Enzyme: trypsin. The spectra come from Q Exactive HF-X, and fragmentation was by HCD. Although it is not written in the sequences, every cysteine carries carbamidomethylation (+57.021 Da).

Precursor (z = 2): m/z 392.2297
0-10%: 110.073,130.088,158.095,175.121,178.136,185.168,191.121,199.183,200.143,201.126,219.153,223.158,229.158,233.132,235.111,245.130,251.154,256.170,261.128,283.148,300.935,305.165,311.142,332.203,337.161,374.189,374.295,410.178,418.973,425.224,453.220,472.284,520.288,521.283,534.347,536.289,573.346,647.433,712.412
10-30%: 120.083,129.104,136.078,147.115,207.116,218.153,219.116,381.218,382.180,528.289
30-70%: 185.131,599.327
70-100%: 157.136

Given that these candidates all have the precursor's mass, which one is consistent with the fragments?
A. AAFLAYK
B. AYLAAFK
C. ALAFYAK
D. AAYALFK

Choice C, ALAFYAK. Looking at matched b and y ions, we get 3 for A, 3 for B, 8 for C and 2 for D.

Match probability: 99%
Annotated peaks: 120.083: imm F; 129.104: y1-H2O; 130.088: y1-NH3; 136.078: imm Y; 147.115: y1; 157.136: a2; 185.131: b2; 191.121: int. AF-CO; 200.143: y2-H2O; 201.126: y2-NH3; 207.116: int. YA-CO; 218.153: y2; 219.116: int. AF; 235.111: int. YA; 256.170: b3; 283.148: int. FY-CO; 311.142: int. FY; 332.203: int. LAF; 381.218: y3; 382.180: int. AFY; 453.220: int. AFYA; 528.289: y4; 599.327: y5; 712.412: y6